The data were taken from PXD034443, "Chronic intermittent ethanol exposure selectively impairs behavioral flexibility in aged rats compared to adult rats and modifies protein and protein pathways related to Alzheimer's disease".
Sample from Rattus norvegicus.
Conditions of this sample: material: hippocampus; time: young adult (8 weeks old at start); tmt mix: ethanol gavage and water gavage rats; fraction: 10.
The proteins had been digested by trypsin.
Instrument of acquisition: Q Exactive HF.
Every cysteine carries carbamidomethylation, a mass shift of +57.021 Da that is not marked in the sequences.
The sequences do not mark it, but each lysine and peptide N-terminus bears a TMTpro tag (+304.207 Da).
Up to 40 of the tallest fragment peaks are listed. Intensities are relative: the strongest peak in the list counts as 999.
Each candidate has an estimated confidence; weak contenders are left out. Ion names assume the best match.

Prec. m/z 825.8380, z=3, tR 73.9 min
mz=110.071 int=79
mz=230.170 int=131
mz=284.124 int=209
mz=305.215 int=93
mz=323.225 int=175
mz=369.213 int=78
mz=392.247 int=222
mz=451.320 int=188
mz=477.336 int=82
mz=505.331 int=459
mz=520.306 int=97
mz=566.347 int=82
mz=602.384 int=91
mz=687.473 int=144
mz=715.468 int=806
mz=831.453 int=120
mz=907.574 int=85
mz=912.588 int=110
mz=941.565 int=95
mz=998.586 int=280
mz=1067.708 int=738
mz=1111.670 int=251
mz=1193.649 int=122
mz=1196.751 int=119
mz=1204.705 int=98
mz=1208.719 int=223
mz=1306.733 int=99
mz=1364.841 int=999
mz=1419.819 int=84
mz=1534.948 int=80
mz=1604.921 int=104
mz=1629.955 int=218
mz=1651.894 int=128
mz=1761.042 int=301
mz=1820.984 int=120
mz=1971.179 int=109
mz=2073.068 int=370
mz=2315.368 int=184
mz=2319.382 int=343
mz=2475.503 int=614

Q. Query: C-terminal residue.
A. Residue: lysine (K).

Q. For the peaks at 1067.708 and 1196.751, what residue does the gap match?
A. The spacing comes out at 129.043. That corresponds to glutamate (E), residue mass 129.043.

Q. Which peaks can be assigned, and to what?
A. y1 at 451.320 | y4 at 1067.708 | y5 at 1196.751 | y7 at 1364.841 | y9 at 1534.948 | y11 at 1761.042 | y13 at 1971.179 | b1 at 392.247 | b2 at 505.331 | b3 at 602.384 | b4 at 715.468 | b6 at 941.565 | b7 at 998.586 | b8 at 1111.670 | b9 at 1208.719 | a2 at 477.336 | a4 at 687.473 | precursor at 2475.503 | int(PEG) at 284.124 | cleaved tag at 305.215

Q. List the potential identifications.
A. SLPLPEGLPAEPSKK
Match confidence: 99%